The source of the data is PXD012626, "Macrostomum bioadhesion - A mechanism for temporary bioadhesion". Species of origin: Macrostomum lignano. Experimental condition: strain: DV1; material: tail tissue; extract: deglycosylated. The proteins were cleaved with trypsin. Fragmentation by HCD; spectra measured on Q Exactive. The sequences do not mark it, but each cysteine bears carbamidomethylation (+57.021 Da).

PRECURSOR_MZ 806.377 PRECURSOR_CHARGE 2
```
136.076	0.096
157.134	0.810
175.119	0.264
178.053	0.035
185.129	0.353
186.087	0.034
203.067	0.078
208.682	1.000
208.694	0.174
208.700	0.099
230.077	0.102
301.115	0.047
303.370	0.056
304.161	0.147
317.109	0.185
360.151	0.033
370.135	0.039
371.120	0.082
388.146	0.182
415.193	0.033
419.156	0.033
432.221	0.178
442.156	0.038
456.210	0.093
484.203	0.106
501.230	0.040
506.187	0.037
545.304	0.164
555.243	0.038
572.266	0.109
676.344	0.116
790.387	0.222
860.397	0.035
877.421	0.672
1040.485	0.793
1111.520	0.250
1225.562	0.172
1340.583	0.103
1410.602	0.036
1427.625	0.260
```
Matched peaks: 136.076 is imm. Y, 157.134 is a2, 175.119 is y1, 185.129 is b2, 186.087 is int(NA), 203.067 is int(SD), 230.077 is int(DN), 301.115 is int(DNA), 304.161 is y2, 317.109 is int(SDN), 388.146 is int(SDNA), 415.193 is y3-NH3, 432.221 is y3, 484.203 is b5-NH3, 501.230 is b5, 545.304 is y4, 555.243 is b6-NH3, 572.266 is b6, 676.344 is y5, 790.387 is y6, 860.397 is y7-NH3, 877.421 is y7, 1040.485 is y8, 1111.520 is y9, 1225.562 is y10, 1340.583 is y11, 1410.602 is y12-NH3, 1427.625 is y12
Ranked matches:
1. AISDNAYSNMLQER: 99%
Mods: none; Elemental formula: C66H106N20O25S; Explained intensity: 77%; Bonds covered: 12 of 13; Neutral mass: 1610.739 Da; Termini: one end was not made by the enzyme; Residues the ladder does not order: A1-I2